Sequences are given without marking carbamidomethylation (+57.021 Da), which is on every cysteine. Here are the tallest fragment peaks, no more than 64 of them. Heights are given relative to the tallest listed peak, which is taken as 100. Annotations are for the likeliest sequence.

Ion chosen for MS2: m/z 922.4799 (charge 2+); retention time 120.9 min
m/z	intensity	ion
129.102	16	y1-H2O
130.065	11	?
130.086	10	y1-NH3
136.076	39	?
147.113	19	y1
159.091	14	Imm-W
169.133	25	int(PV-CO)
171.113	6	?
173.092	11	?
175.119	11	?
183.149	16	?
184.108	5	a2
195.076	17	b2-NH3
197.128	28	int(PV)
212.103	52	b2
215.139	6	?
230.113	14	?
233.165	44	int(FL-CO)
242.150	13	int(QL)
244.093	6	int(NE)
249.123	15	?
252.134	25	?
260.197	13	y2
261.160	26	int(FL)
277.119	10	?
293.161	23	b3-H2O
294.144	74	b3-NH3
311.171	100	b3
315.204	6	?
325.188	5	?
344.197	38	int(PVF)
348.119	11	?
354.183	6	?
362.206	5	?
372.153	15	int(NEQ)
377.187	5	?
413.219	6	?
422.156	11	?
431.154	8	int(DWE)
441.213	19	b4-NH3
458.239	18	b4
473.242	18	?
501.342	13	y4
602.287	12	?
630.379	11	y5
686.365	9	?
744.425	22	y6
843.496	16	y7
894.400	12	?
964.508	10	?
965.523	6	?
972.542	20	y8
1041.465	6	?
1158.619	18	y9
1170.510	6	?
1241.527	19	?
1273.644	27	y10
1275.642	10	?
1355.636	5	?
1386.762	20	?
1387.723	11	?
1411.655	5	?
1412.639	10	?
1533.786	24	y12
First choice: NPVFLDWEVNEQLLK
Confidence in the match: 99%
Could also be: none close
PTMs: none
Formula: C86H130N20O25
Precursor mass error: -3.4 ppm
Explained intensity: 66%
Bond coverage: 12 of 14
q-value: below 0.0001

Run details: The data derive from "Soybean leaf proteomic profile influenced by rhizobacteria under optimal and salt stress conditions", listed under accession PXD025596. This sample is of Glycine max origin. Sample conditions: material: leaf; setting: growth chamber, vermiculite; time: 28 days after planting. Digestion: trypsin. The spectra were recorded on Q Exactive HF.